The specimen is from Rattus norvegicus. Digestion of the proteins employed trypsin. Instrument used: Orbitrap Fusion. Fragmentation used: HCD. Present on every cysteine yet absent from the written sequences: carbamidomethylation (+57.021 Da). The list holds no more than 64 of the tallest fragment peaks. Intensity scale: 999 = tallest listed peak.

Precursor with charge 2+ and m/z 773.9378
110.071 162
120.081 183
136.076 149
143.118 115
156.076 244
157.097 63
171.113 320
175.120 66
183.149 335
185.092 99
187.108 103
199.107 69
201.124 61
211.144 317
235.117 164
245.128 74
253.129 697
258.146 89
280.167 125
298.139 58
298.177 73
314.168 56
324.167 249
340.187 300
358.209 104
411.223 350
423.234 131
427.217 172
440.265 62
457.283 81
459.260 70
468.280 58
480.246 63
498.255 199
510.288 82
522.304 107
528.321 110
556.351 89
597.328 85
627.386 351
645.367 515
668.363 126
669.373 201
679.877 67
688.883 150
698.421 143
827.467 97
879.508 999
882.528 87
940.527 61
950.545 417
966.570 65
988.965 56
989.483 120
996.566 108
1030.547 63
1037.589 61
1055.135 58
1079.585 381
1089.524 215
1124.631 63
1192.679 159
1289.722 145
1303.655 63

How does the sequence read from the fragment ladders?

The precursor has m/z 773.9378 and charge 2+, which gives a neutral mass of 1545.861 Da.

y fragments, read from the C-terminus, starting with one water and one proton (19.018):
y1 156.076: +137.058 = H
y2 253.129: +97.053 = P
y3 324.167: +71.038 = A
y4 423.234: +99.067 = V
y5 522.304: +99.070 = V
y6 669.373: +147.069 = F
y8 879.508: +210.135 = a gap that fits L/I + P (order open)
y9 950.545: +71.037 = A
y10 1079.585: +129.040 = E
y11 1192.679: +113.094 = L/I
y12 1289.722: +97.043 = P
MH+ - last y ion: 257.15 = a gap that fits E + K, or R + T (order open)

Starting from a proton (1.007), the b series reads from the N-terminus:
b2 171.113: +170.106 = a gap that fits A + V, or G + L/I (order open)
b3 258.146: +87.033 = S
b5 468.280: +210.134 = a gap that fits L/I + P (order open)
b6 597.328: +129.048 = E
b7 668.363: +71.035 = A
b? 1124.631: +456.268 = a stretch of undetermined residues

Partial sequence: [170.106]SPLEA[210.135]FVVAPH. L = Leu or Ile.

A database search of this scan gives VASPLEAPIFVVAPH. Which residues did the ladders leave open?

The gap of 170.106 is VA, calculated 170.106.
The gap of 210.135 is PI, calculated 210.137.
Calculated mass 1545.856 Da; observed 1545.861 Da.

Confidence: 99%
Peak identities: y8 at 879.508, y2 at 253.129, y12 2+ at 645.367, y9 at 950.545, y10 at 1079.585, internal-PIFVVA at 627.386, internal-PLEA at 411.223, internal-PL-CO at 183.149, b2 at 171.113, internal-PL at 211.144, internal-PLE at 340.187, y3 at 324.167, y1 at 156.076, y6 at 669.373, imm. F at 120.081, internal-SPLE at 427.217, y2-H2O at 235.117, imm. H at 110.071, y11 at 1192.679, y13 2+ at 688.883, y12 at 1289.722, y4 at 423.234, b7 at 668.363, internal-SPL-H2O at 280.167, a2 at 143.118, y5 at 522.304, internal-SP at 185.092, internal-PIFVV at 556.351, b3 at 258.146, b6 at 597.328, internal-PIFV at 457.283, internal-SPL at 298.177, y13-H2O 2+ at 679.877, internal-SP-CO at 157.097, b11 at 1124.631, internal-EAP at 298.139, b5 at 468.280, internal-LEA at 314.168